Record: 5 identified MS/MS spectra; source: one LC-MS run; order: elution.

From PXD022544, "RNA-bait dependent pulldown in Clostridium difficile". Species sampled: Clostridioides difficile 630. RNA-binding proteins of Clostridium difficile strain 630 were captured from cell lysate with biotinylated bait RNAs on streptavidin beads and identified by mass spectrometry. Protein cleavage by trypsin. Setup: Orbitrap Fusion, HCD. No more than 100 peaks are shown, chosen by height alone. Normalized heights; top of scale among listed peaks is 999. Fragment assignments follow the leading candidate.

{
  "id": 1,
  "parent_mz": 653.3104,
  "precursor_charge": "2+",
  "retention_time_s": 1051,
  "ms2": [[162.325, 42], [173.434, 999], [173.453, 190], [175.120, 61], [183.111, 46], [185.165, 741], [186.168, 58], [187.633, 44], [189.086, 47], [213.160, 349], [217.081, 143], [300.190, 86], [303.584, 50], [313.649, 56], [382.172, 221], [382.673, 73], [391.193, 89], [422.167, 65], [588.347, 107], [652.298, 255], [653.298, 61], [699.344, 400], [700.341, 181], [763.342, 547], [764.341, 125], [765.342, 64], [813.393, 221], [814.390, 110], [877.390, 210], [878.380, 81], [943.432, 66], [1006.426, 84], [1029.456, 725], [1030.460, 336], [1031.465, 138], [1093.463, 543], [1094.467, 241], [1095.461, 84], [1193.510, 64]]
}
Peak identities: y1 175.12 | y3 391.19 | y6 763.34 | y6^2 382.17 | y7 877.39 | y8 1006.43 | y9 1093.46 | b2 213.16 | b3 300.19 | y6-CH4SO 699.34 | y9-CH4SO 1029.46 | a2 185.17 | int SE-CO 189.09 | int SE 217.08 | a2 isotope 186.17 | y6^2 isotope 382.67 | y6-CH4SO isotope 700.34 | y6 isotope 764.34 | y6 2nd isotope 765.34 | y9-CH4SO isotope 1030.46 | y9-CH4SO 2nd isotope 1031.47 | y9 isotope 1094.47 | y9 2nd isotope 1095.46
Sequence: IVSENPQM(ox)SER
Confidence in the match: 99%
Elemental formula: C52H88N16O21S
Theoretical neutral mass: 1304.6031 Da
Source protein: Transcription antiterminator, PTS operon regulator (CD630_23280, Q185K2)
Species: Clostridioides difficile
Precursor neutral mass: 1304.606 Da

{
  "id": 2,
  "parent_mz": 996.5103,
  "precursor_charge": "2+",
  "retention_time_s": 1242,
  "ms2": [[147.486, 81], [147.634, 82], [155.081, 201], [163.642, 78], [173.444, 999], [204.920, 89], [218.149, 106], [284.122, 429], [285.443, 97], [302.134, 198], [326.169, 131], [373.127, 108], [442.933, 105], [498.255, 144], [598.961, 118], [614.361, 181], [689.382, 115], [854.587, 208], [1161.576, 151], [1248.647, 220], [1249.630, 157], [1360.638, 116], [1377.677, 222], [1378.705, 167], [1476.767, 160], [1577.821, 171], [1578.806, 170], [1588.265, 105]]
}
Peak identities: y2 218.15 | y6 689.38 | y11 1248.65 | y12 1377.68 | y13 1476.77 | y14 1577.82 | b3 302.13 | y12-NH3 1360.64 | b2-H2O 155.08 | b3-H2O 284.12 | b5-H2O 498.26
Sequence: ATELTVESTNEKDLKDAK
Confidence in the match: 90%
Elemental formula: C83H142N22O34
Theoretical neutral mass: 1991.0059 Da
Source protein: Cell wall binding protein cwp2 (cwp2, Q183M5)
Species: Clostridioides difficile
Precursor neutral mass: 1991.006 Da

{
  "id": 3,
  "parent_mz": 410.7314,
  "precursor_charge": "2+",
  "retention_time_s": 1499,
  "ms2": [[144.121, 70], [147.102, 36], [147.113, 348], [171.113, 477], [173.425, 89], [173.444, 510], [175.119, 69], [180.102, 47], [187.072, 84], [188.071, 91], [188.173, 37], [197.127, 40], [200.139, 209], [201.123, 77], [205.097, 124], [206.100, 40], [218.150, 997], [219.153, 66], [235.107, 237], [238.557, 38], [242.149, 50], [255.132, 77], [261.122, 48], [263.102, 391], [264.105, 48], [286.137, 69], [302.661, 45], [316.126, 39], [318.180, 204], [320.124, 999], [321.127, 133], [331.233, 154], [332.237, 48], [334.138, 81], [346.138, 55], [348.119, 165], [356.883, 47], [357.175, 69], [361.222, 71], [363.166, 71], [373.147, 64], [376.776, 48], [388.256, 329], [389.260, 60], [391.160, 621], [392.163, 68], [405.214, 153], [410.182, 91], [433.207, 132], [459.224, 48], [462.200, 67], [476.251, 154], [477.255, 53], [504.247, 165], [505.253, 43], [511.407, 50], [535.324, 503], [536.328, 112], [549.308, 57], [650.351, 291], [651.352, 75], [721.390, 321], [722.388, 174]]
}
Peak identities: y1 147.11 | y2 218.15 | y3 331.23 | y4 388.26 | y5 535.32 | y6 650.35 | y7 721.39 | b2 171.11 | b3 286.14 | b4 433.21 | y2-H2O 200.14 | y2-NH3 201.12 | a4 405.21 | int AD 187.07 | int FG 205.10 | int DF-CO 235.11 | int GIA 242.15 | int DF 263.10 | int FGI 318.18 | int DFG 320.12 | int ADF 334.14 | int ADFG 391.16 | int FG isotope 206.10 | y2 isotope 219.15 | int DF isotope 264.11 | int DFG isotope 321.13 | y3 isotope 332.24 | y4 isotope 389.26 | int ADFG isotope 392.16 | y5 isotope 536.33 | y6 isotope 651.35 | y7 isotope 722.39
Sequence: VADFGIAK
Confidence in the match: 99%
Elemental formula: C38H61N9O11
Theoretical neutral mass: 819.4491 Da
Source protein: non-specific serine/threonine protein kinase (stk, Q182R7)
Species: Clostridioides difficile
Precursor neutral mass: 819.448 Da

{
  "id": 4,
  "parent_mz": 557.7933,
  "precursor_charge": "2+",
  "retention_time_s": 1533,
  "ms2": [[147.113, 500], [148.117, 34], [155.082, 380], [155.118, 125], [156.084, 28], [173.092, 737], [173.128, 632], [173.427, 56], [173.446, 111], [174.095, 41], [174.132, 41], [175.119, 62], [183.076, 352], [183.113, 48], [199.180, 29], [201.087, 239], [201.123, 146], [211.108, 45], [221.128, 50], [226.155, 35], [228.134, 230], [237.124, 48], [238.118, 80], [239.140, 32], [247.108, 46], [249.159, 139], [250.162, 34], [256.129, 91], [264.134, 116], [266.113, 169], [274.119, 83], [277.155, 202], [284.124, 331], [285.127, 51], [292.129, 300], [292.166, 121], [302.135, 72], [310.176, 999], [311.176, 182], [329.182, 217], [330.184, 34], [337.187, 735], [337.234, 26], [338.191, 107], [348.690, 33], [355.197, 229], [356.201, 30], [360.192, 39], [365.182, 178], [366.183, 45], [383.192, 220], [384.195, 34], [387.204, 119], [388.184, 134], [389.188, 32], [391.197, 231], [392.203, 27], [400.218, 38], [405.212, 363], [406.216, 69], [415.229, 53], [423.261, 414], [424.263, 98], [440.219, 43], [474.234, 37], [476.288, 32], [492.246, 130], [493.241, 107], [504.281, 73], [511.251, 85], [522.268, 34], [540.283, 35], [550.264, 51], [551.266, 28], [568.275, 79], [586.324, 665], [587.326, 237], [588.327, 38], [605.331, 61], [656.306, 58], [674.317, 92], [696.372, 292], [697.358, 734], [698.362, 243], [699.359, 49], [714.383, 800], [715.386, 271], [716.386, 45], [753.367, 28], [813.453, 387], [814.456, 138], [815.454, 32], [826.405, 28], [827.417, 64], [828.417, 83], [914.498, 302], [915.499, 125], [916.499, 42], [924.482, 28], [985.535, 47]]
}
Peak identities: y1 147.11 | y2 310.18 | y3 423.26 | y4 586.32 | y5 714.38 | y6 813.45 | y7 914.50 | y8 985.54 | b2 201.09 | b3 302.14 | y2-H2O 292.17 | y5-NH3 697.36 | b2-H2O 183.08 | b3-H2O 284.12 | b4-H2O 383.19 | b5-H2O 511.25 | b6-H2O 674.32 | a2 173.09 | int TV-CO 173.13 | int TV-H2O 183.11 | int TV 201.12 | int VQ 228.13 | int YL-CO 249.16 | int QY-CO 264.13 | int YL 277.16 | int QY 292.13 | int TVQ 329.18 | int VQY 391.20 | int ATVQ 400.22 | int QYL 405.21 | int YLY 440.22 | int TVQY 492.25 | int VQYL 504.28 | int QYLY 568.28 | y1 isotope 148.12 | int YL-CO isotope 250.16 | b3-H2O isotope 285.13 | int TVQ isotope 330.18 | b4-H2O isotope 384.20 | int VQY isotope 392.20 | int QYL isotope 406.22 | y3 isotope 424.26 | y4 isotope 587.33 | y4 2nd isotope 588.33 | y5-NH3 isotope 698.36 | y5-NH3 2nd isotope 699.36 | y5 isotope 715.39 | y5 2nd isotope 716.39 | y6 isotope 814.46 | y6 2nd isotope 815.45 | y7 isotope 915.50 | y7 2nd isotope 916.50
Sequence: EATVQYLYK
Confidence in the match: 99%
Elemental formula: C52H79N11O16
Theoretical neutral mass: 1113.5706 Da
Source protein: Protein translocase subunit SecA 2 (secA2, Q183M9)
Species: Clostridioides difficile
Precursor neutral mass: 1113.572 Da

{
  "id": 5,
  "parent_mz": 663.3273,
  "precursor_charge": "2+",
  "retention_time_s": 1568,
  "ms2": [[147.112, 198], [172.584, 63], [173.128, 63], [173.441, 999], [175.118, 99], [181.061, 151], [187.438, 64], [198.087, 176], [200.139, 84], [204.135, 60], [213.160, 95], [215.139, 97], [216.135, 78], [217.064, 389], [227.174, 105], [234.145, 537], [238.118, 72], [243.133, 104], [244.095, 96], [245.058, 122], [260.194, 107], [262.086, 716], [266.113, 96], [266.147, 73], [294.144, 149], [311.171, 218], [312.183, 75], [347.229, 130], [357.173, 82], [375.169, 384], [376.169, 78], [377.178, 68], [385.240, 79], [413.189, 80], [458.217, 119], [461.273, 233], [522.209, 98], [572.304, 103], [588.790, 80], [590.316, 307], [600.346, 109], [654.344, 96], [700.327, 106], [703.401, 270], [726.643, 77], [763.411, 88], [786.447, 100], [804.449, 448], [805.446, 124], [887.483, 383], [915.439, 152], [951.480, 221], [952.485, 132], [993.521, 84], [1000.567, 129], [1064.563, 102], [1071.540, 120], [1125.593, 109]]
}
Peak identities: y1 147.11 | y2 234.15 | y3 347.23 | y4 461.27 | y5 590.32 | y6 703.40 | y7 804.45 | y8 951.48 | y9 1064.56 | b2 262.09 | b3 375.17 | b4 522.21 | y2-H2O 216.14 | y5-H2O 572.30 | y7-H2O 786.45 | y8-CH4SO 887.48 | y9-CH4SO 1000.57 | b2-CH4SO 198.09 | b2-NH3 245.06 | b3-CH4SO 311.17 | int TL 215.14 | int LE 243.13 | int EN 244.10 | b3 isotope 376.17 | y7 isotope 805.45 | y8 isotope 952.49
Sequence: M(ox)NLM(ox)TLENISK
Confidence in the match: 99%
Elemental formula: C54H96N14O20S2
Theoretical neutral mass: 1324.6367 Da
Source protein: ABC-type transport system, ATP-binding protein (CD630_14050, Q18BS1)
Species: Clostridioides difficile
Precursor neutral mass: 1324.640 Da